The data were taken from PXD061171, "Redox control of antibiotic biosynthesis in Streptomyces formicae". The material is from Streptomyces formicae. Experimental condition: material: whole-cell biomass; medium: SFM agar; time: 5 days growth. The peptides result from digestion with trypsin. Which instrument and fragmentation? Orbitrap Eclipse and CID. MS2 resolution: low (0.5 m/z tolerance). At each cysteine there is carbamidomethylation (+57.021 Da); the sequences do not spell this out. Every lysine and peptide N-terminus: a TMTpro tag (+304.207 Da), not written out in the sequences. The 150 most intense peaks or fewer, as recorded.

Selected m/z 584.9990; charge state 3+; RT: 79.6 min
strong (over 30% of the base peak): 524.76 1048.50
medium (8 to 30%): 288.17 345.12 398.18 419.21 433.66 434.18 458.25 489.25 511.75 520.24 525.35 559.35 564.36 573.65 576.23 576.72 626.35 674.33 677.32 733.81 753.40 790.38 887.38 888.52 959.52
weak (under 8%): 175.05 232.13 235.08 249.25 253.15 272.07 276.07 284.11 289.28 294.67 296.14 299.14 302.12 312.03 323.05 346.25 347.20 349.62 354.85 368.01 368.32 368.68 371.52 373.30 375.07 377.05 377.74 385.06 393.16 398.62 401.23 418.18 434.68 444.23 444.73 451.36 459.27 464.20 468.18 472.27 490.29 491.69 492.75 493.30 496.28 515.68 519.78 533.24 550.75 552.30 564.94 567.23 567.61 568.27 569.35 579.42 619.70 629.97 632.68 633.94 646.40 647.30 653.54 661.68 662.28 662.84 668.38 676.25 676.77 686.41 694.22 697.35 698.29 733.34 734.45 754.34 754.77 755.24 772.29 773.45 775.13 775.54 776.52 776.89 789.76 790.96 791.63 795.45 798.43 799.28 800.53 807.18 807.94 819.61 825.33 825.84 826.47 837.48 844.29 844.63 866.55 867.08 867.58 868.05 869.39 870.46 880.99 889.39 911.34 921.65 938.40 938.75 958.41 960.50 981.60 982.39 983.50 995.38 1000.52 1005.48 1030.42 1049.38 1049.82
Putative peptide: AITYLDGEQGILR (90%)
Chemical formula: C72[13C]7H130N18[15N]2O24; Monoisotopic mass: 1751.9742 Da; Precursor error: +0.5 ppm; Backbone bonds with an ion: 9 of 12; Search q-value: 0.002; Precursor neutral mass: 1751.975 Da; Specificity: one end was not made by the enzyme
Annotated peaks:
175.05 y1
288.17 y2
401.23 y3
444.23 y8++
458.25 y4
459.27 y4 iso1
489.25 b2
490.29 b2 iso1
520.24 b7++
677.32 b10++
733.81 b11++
753.40 b4
772.29 y7
790.38 b12++
866.55 b5
887.38 y8